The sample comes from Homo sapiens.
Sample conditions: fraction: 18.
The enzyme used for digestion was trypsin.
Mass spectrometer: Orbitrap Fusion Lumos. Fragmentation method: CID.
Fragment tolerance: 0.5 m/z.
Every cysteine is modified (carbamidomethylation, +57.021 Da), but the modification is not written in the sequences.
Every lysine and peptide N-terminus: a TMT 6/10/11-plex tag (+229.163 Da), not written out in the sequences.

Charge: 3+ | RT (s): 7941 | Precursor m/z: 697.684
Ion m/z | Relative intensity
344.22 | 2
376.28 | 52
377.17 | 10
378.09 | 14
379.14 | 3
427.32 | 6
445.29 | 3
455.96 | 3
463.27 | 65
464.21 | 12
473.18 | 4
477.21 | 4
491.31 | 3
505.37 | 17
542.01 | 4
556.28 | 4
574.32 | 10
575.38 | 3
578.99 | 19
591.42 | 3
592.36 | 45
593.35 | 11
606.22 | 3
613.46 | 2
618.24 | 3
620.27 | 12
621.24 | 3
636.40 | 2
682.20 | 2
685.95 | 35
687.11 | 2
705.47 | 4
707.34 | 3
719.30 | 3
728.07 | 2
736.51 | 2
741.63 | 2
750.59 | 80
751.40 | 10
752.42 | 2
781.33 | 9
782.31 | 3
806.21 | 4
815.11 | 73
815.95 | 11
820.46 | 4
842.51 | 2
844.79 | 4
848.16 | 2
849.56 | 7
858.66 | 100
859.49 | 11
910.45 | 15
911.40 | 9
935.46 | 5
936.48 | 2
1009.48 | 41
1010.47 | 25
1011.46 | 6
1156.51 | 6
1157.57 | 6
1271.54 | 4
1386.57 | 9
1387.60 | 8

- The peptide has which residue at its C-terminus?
  K = lysine.

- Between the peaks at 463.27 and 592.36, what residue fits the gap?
  The match is glutamate (E): gap 129.09, residue mass 129.04.

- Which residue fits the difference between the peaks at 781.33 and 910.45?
  The difference is 129.12, which corresponds to glutamate (E), residue mass 129.04.

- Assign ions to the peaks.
  376.28 y1, 463.27 y2, 592.36 y3, 705.47 y4, 820.46 y5, 935.46 y6, 542.01 y7(2+), 591.42 y8(2+), 618.24 b3, 781.33 b4, 910.45 b5, 1009.48 b6, 1156.51 b7, 578.99 b7(2+), 1271.54 b8, 1386.57 b9, 750.59 b10(2+), 815.11 b11(2+), 858.66 b12(2+), 445.29 y2-H2O, 574.32 y3-H2O, 849.56 b12-H2O(2+), 477.21 a2, 505.37 b6(2+) or b2, 377.17 y1 M+1, 464.21 y2 M+1, 593.35 y3 M+1, 782.31 b4 M+1, 911.40 b5 M+1, 936.48 y6 M+1, 1010.47 b6 M+1, 1387.60 b9 M+1

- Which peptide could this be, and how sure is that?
  DCLYEVFDDLESK
ID confidence: 0.99

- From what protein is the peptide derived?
  Protein FAM118B (FAM118B, Q9BPY3), residues 125 to 137.

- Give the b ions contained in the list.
  b3, b4, b5, b6, b7, b8, b9, b10, b11 and b12.

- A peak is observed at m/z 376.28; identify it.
  The ion y1 gives the peak at m/z 376.28; it corresponds to the last residue (K), charge 1+.